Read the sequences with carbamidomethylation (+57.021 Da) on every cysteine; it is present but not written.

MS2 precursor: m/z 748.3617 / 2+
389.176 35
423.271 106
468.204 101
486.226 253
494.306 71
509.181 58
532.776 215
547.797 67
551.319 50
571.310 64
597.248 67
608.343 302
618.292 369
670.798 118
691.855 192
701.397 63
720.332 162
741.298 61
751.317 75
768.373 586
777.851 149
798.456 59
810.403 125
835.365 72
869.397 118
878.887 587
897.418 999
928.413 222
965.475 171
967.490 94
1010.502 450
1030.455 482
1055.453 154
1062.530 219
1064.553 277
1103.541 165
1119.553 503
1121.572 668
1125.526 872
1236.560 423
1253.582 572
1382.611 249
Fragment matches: 494.306 = y4, 551.319 = y5 +G, 608.343 = y6 +G, 768.373 = y7 +C, 897.418 = y8 +E, 1010.502 = y9 +I, 1125.526 = y10 +D, 1253.582 = y11 +Q, 1382.611 = y12 +E, 486.226 = b4, 1236.560 = y11-NH3, 618.292 = y11-H2O 2+, 468.204 = b4-H2O, 1055.453 = b10-H2O
Top candidate: IEQDIECGGAYIK
Certainty: confident
Chemical formula: C64H102N16O23S | Error: +4.3 ppm | Explained intensity: 51% | Observed mass: 1494.709 Da | Residues the ladder does not order: A10-K13

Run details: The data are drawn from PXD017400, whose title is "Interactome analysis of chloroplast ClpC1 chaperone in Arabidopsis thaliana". The origin of the sample is Arabidopsis thaliana. Recorded for this sample: material: rosette leaf, StrepTactin affinity eluate. Digested with trypsin. The mass spectrometer used for acquisition was Q Exactive.